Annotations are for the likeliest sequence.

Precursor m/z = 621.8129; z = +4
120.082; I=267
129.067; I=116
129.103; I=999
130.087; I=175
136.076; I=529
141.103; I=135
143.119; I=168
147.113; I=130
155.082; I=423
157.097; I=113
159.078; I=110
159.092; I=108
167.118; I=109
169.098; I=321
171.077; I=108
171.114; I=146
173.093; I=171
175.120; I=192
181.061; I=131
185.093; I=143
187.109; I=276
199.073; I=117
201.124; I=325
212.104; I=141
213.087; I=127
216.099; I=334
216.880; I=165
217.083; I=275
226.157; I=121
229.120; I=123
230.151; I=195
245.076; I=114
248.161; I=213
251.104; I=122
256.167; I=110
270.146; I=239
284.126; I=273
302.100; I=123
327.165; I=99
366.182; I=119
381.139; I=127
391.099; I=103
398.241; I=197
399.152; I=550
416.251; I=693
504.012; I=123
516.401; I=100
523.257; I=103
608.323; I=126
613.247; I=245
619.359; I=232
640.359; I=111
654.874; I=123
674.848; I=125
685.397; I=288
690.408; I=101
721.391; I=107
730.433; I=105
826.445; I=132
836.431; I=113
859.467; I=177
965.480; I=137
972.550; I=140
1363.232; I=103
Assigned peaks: y1 at 147.113 | y2 at 248.161 | y4 at 416.251 | y6 at 730.433 | y7 at 859.467 | y8 at 972.550 | y12++ at 685.397 | b2 at 216.099 | y1-H2O at 129.103 | y1-NH3 at 130.087 | y2-H2O at 230.151 | y4-H2O at 398.241 | b2-NH3 at 199.073 | PAT internal at 270.146 | DAP internal at 284.126 | GED internal at 302.100 | PGED internal at 399.152 | PGEDVD internal at 613.247 | immonium W at 159.092
Top hit: SQTDAPGEDVDPATKLEWKPATK 90%
Elemental formula: C108H170N28O39
Mass error: +1.8 ppm
Intensity explained: 42%
Bonds covered: 8 of 22
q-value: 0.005
Observed mass: 2483.222 Da
Residues whose order the peaks leave open: S1-Q2, T3-D11, P12-K15, W18-K19, P20-A21

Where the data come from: Conditions of this sample: material: conidial surface peptides (trypsin shaving); medium: potato dextrose agar. The peptides come from proteins digested with trypsin. MS/MS acquired on Q Exactive HF.